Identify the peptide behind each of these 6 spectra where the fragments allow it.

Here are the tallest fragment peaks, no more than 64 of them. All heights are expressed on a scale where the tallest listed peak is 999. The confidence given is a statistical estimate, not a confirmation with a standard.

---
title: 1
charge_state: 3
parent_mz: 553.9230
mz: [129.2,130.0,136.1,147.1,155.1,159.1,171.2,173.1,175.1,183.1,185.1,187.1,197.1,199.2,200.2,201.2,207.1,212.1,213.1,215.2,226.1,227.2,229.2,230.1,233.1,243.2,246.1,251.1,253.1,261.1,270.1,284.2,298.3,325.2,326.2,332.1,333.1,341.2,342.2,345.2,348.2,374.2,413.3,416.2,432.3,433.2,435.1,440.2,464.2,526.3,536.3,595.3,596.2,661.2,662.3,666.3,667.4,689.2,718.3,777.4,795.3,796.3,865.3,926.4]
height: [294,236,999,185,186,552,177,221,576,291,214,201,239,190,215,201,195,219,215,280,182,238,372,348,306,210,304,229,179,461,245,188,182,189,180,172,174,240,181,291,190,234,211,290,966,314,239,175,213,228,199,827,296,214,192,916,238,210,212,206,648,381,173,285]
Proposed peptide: WSSMEIMEAYSVAR - likely; WSAM(ox)EIMEAYSVAR - long shot
The fragments do not clearly separate these candidates.
Ion assignments under the best match:
| m/z | ion |
|---|---|
| 136.1 | imm. Y |
| 159.1 | imm. W |
| 173.1 | y3++ |
| 175.1 | y1 |
| 246.1 | y2 |
| 298.3 | y5++ |
| 333.1 | a3 |
| 345.2 | y3 |
| 432.3 | y4 |
| 464.2 | a4 or y8++ |
| 595.3 | y5 |
| 596.2 | y5 isotope |
| 666.3 | y6 |
| 667.4 | y6 isotope |
| 795.3 | y7 |
| 796.3 | y7 isotope |
| 865.3 | b7 |
| 926.4 | y8 |

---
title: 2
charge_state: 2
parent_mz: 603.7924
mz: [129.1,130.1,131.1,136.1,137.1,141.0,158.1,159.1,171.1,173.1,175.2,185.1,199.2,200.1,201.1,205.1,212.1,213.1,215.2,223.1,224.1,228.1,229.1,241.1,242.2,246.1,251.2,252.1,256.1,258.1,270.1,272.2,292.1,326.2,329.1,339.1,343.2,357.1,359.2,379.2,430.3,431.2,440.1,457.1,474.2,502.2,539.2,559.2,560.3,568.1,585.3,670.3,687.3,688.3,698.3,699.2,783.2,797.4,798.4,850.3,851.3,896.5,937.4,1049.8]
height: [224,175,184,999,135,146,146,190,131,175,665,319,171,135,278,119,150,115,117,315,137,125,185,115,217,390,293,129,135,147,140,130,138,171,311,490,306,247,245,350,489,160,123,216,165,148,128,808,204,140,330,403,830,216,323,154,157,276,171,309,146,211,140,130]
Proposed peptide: (-h2o)-ESASYQEALAR - near certain
Chemical formula: C51H79N15O19
Error: +2.1 ppm
Share of listed intensity explained: 50%
Protein's organism: Mus musculus
Order taken from the database: E1-S2
Ion assignments:
| m/z | ion |
|---|---|
| 136.1 | imm. Y |
| 158.1 | y1-NH3 |
| 171.1 | a2 |
| 175.2 | y1 |
| 199.2 | b2 |
| 228.1 | y2-H2O |
| 229.1 | y2-NH3 |
| 242.2 | a3 |
| 246.1 | y2 |
| 270.1 | b3 |
| 329.1 | a4 |
| 339.1 | b4-H2O |
| 357.1 | b4 |
| 359.2 | y3 |
| 430.3 | y4 |
| 431.2 | y4 isotope |
| 502.2 | b5-H2O |
| 559.2 | y5 |
| 560.3 | y5 isotope |
| 687.3 | y6 |
| 688.3 | y6 isotope |
| 850.3 | y7 |
| 851.3 | y7 isotope |
| 937.4 | y8 |

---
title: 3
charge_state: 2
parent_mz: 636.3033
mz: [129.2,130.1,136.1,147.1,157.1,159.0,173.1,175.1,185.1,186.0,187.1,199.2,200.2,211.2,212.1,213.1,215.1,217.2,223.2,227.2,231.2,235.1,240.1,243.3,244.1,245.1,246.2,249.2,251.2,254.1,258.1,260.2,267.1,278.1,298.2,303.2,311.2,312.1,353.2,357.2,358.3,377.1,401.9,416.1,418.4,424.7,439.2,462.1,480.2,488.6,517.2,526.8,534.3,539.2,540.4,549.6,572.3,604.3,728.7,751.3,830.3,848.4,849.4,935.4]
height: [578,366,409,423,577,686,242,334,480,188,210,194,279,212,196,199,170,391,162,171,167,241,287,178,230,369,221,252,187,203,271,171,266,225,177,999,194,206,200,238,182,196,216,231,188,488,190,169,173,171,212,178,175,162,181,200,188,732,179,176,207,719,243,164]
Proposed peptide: (-nh3)-QQPSPFSVDQR - near certain
Chemical formula: C55H82N16O19
Error: -1.7 ppm
Share of listed intensity explained: 29%
Protein's organism: Mus musculus
Order taken from the database: Q1-Q2, V8-D9
Ion assignments:
| m/z | ion |
|---|---|
| 157.1 | y1-H2O |
| 175.1 | y1 |
| 223.2 | b2-NH3 |
| 240.1 | b2 |
| 303.2 | y2 |
| 424.7 | y7++ |
| 517.2 | y4 |
| 604.3 | y5 |
| 751.3 | y6 |
| 848.4 | y7 |
| 849.4 | y7 isotope |
| 935.4 | y8 |

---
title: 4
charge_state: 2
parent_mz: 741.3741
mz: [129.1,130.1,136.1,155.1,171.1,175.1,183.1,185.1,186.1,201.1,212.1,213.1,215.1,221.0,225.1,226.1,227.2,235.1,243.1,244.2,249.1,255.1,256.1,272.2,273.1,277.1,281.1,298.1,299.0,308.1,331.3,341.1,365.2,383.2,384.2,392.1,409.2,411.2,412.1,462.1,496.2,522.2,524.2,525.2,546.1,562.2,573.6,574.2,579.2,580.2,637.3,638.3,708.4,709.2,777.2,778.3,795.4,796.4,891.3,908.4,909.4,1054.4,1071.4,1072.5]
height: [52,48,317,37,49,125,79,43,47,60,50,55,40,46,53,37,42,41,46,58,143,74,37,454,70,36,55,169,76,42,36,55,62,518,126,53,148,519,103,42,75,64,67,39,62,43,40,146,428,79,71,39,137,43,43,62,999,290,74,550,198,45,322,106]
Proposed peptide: (-nh3)-QADLYISEGLHPR - near certain
Chemical formula: C66H100N18O21
Error: +1.8 ppm
Share of listed intensity explained: 76%
Order taken from the database: Q1-A2
Ion assignments:
| m/z | ion |
|---|---|
| 136.1 | imm. Y |
| 155.1 | a2 |
| 175.1 | y1 |
| 183.1 | b2 |
| 255.1 | y2-NH3 |
| 272.2 | y2 |
| 281.1 | b3-NH3 |
| 298.1 | b3 |
| 383.2 | a4 |
| 392.1 | y3-NH3 |
| 409.2 | y3 |
| 411.2 | b4 |
| 412.1 | b4 isotope |
| 522.2 | y4 |
| 546.1 | a5 |
| 562.2 | y5-NH3 |
| 574.2 | b5 |
| 579.2 | y5 |
| 580.2 | y5 isotope |
| 708.4 | y6 |
| 709.2 | y6 isotope |
| 778.3 | y7-NH3 |
| 795.4 | y7 |
| 796.4 | y7 isotope |
| 908.4 | y8 |
| 909.4 | y8 isotope |
| 1054.4 | y9-NH3 |
| 1071.4 | y9 |
| 1072.5 | y9 isotope |

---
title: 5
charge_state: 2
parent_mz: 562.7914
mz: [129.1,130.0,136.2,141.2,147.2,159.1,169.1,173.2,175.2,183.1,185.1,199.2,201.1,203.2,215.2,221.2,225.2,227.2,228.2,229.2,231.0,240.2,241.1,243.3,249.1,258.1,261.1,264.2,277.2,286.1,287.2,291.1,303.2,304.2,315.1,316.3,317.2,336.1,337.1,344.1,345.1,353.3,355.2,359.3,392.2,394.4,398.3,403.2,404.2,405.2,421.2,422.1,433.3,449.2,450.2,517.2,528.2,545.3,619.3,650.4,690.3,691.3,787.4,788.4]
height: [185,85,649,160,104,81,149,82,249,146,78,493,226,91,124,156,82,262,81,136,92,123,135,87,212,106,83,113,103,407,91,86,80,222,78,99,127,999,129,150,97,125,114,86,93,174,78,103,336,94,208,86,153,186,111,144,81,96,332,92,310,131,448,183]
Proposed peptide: (pyro)-QLLPAWEER - near certain
Chemical formula: C52H77N13O15
Error: +1.8 ppm
Share of listed intensity explained: 25%
Protein's organism: Mus musculus
Order taken from the database: Q1-L2
Ion assignments:
| m/z | ion |
|---|---|
| 159.1 | imm. W |
| 175.2 | y1 |
| 225.2 | b2 |
| 286.1 | y2-H2O |
| 304.2 | y2 |
| 394.4 | y6++ |
| 433.3 | y3 |
| 619.3 | y4 |
| 690.3 | y5 |
| 691.3 | y5 isotope |
| 787.4 | y6 |
| 788.4 | y6 isotope |

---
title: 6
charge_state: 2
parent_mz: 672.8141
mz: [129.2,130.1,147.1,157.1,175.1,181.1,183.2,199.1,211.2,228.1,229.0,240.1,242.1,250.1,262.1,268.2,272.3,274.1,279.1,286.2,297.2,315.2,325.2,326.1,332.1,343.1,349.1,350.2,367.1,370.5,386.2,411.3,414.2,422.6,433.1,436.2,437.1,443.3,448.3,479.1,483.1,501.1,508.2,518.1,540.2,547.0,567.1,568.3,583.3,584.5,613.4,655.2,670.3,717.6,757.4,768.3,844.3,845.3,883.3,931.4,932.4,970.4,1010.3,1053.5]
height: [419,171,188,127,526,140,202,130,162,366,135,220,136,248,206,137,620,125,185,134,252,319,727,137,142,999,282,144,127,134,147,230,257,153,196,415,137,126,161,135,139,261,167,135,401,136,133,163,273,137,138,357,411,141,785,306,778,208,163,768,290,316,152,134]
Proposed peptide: none found

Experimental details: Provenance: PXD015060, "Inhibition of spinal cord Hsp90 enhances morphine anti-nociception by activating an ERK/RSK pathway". The sample comes from Mus musculus. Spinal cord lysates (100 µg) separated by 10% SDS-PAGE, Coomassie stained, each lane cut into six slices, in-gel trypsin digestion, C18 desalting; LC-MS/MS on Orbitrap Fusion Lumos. Analysis was carried out on Orbitrap Fusion Lumos. Expect fragment mass errors of up to 0.5 m/z.